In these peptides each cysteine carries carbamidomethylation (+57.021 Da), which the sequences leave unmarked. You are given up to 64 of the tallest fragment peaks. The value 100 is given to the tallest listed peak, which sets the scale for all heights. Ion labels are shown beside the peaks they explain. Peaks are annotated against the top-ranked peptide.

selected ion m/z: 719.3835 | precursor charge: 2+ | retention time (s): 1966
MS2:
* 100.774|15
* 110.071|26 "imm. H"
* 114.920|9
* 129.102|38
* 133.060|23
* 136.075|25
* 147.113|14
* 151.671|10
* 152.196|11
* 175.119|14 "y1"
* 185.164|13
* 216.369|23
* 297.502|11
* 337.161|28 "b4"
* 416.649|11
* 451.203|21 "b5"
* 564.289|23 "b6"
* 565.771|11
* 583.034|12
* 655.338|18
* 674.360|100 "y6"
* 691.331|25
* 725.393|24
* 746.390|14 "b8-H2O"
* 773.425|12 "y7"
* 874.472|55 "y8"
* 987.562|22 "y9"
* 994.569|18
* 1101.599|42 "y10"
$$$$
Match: AAGHNITVPFTPGR
Certainty: 0.90
Alternative assignments: none close
Precursor error: +0.0 ppm; Taxon: Mycobacterium tuberculosis; Measured neutral mass: 1436.752 Da

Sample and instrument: Species in the dataset: Homo sapiens and Mycobacterium tuberculosis H37Rv. Experimental condition: material: exhaled breath condensate; extract: total protein, trypsin digest. Peptides were produced with trypsin as the protease. The spectra were recorded on Q Exactive HF-X.